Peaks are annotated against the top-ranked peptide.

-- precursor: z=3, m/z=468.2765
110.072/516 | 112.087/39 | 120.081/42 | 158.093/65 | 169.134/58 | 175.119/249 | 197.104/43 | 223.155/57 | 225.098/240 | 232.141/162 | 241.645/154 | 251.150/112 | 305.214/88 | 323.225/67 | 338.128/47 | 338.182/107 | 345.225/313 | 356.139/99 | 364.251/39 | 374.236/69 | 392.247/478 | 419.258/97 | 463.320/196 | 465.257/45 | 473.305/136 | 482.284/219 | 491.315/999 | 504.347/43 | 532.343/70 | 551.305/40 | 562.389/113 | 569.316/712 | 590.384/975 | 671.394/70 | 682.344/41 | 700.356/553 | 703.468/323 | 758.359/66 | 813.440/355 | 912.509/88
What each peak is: [(175.119, "y1"), (232.141, "y2"), (345.225, "y3"), (482.284, "y4"), (241.645, "y4++"), (569.316, "y5"), (700.356, "y6"), (813.440, "y7"), (912.509, "y8"), (392.247, "b1"), (491.315, "b2"), (590.384, "b3"), (703.468, "b4"), (158.093, "y1-NH3"), (465.257, "y4-NH3"), (551.305, "y5-H2O"), (682.344, "y6-H2O"), (473.305, "b2-H2O"), (364.251, "a1"), (463.320, "a2"), (562.389, "a3"), (197.104, "internal SH-CO"), (223.155, "internal HL-CO"), (225.098, "internal SH"), (251.150, "internal HL"), (338.128, "internal MSH-H2O"), (338.182, "internal SHL"), (356.139, "internal MSH"), (110.072, "imm(H)"), (112.087, "imm(R-NH3)"), (305.214, "cleaved tag")]
Sequences that fit: {"(+304.21)-SVVLMSHLGR": "secure"}
Modified residues: a TMTpro tag on the N-terminus | Theoretical neutral mass: 1401.8087 Da | Bonds covered: 9 of 9 | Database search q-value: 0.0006 | Organism: Homo sapiens | Order not shown by the fragments: none

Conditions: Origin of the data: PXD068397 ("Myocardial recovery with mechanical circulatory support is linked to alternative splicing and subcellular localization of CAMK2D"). organism=Homo sapiens. Enzymatic digestion was performed using trypsin. Which instrument? Q Exactive HF-X. These are deconvoluted peaks, so an ion of higher charge, the precursor included, can appear at its 1+ m/z.